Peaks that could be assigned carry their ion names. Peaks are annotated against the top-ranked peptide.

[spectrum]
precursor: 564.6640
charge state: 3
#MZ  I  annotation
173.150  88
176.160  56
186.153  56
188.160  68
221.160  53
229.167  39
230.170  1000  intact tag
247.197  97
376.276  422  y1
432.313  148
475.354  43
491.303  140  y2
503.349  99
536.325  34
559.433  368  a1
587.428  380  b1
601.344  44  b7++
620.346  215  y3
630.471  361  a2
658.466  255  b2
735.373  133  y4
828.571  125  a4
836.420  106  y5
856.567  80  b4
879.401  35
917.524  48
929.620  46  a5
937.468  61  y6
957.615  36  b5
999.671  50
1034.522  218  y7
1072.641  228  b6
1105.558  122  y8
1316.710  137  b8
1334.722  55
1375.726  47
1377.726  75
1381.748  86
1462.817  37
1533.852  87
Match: (+229.16)-K(+229.16)APTTDEDK(+229.16)
Conf.: very high, 99%
PTMs: a TMT 6/10/11-plex tag on the N-terminus, a TMT 6/10/11-plex tag on K1 and a TMT 6/10/11-plex tag on K9 | Precursor error: -0.5 ppm | Bonds covered: 8 of 8 | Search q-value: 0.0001 | Precursor neutral mass: 1690.970 Da | Order taken from the database: none

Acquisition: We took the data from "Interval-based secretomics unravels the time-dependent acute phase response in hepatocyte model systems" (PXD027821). The analysed material came from Homo sapiens. Digestion was done with trypsin. What were the spectra measured on? Q Exactive.